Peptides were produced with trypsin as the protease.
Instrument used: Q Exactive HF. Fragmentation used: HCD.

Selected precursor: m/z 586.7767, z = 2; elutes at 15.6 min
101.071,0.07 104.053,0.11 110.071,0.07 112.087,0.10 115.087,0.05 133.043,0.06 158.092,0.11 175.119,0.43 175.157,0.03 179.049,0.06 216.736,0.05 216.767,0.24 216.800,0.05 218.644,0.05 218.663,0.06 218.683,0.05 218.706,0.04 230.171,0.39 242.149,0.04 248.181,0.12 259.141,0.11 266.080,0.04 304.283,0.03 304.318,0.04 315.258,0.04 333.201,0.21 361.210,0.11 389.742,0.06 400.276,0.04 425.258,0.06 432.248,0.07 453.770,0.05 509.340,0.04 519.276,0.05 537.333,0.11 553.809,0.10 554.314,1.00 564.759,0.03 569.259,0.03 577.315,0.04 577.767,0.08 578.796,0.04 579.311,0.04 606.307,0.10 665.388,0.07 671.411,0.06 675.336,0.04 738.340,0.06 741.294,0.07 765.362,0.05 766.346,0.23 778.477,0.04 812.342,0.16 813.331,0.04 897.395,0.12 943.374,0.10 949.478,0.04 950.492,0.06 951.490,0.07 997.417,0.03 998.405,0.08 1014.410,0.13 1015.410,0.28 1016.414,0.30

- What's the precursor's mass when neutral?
  M = (m/z − 1.00728) × 2 = 1171.539 Da.

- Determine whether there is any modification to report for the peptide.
  Yes, it carries a TMT 6/10/11-plex tag on the N-terminus and carbamidomethylation on C5.

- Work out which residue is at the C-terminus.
  Arginine, written R.

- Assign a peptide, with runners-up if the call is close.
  {"(tmt)-MASSC(cam)MTR": 0.99}

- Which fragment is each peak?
  y1 +R 175.12, y6 741.29, y7 +A 812.34, b1 +(tmt)-M 361.21, b2 +A 432.25, b3 +S 519.28, b4 +S 606.31, b5 +C(cam) 766.35, b6 +M 897.40, y1-NH3 158.09, y2-NH3 259.14, precursor-H2O++ 577.77, immonium M 104.05, immonium R-NH3 112.09, immonium C(cam) 133.04, cleaved tag 230.17

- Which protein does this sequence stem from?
  Protein NDRG2 (Ndrg2, Q8VBU2), residues 317 to 324.

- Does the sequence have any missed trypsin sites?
  No missed sites.

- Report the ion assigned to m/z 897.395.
  The peak at m/z 897.395 is the ion b6, which here means the first 6 residues (MASSCM), charge 1+.